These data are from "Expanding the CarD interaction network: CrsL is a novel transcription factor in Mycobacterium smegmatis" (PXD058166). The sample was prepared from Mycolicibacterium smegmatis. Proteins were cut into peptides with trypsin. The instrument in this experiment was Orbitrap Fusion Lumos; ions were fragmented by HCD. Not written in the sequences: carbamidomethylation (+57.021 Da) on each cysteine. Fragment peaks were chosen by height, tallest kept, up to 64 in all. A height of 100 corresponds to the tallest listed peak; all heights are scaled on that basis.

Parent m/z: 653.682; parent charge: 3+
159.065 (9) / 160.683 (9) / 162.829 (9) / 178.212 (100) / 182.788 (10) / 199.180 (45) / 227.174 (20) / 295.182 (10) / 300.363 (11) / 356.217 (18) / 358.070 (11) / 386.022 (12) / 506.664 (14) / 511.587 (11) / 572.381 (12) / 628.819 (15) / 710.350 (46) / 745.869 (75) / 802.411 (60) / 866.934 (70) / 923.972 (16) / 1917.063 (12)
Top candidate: LLELAYELEEARPWAR
Estimated probability: 0.90
Competing matches: none in contention
Modifications: none; Chemical formula: C90H139N23O26; Monoisotopic mass: 1958.0262 Da; Cleavages seen: 5 of 15; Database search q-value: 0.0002; Precursor neutral mass: 1958.024 Da; Residues the ladder does not order: E7-R16
Peak identities:
199.180 a2
227.174 b2
356.217 b3
628.819 y10^2+
710.350 y11^2+
745.869 y12^2+
802.411 y13^2+
866.934 y14^2+